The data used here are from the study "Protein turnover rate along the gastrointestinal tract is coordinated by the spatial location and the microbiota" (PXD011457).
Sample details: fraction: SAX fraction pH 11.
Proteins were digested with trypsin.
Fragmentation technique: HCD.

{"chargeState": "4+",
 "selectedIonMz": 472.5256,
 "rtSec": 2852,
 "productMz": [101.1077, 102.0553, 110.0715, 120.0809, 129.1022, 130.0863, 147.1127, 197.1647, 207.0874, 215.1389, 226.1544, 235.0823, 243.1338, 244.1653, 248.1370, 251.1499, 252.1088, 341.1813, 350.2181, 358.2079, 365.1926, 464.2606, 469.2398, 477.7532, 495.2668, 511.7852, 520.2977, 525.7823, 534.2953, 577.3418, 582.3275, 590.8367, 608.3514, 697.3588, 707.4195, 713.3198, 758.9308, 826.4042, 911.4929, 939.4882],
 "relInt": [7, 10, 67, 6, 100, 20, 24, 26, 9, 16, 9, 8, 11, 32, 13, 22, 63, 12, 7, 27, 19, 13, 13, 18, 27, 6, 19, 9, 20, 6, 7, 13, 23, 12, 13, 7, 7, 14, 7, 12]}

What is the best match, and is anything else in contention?
1) KIESPNREIIVLHNPK	high

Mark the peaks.
a1+ 101.1077
imm. E 102.0553
imm. H 110.0715
y1-H2O+ 129.1022
y1-NH3+ 130.0863
y1+ 147.1127
IE-CO internal 215.1389
y2-H2O+ 226.1544
IE internal 243.1338
y2+ 244.1653
y4++ 248.1370
LH internal 251.1499
HN internal 252.1088
y3-NH3+ 341.1813
VLH internal 350.2181
y3+ 358.2079
LHN internal 365.1926
VLHN internal 464.2606
b8-NH3++ 469.2398
b8++ 477.7532
y4+ 495.2668
b9-NH3++ 525.7823
b9++ 534.2953
b10-NH3++ 582.3275
b10++ 590.8367
y5+ 608.3514
y6+ 707.4195
y13++ 758.9308

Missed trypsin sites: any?
2 (after K1 and R7).

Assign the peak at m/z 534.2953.
The signal at m/z 534.2953 corresponds to b9++, namely the first 9 residues (KIESPNREI), charge 2+.

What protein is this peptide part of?
Triacylglycerol hydrolase DDHD2 (Ddhd2, Q80Y98), residues 152 to 167.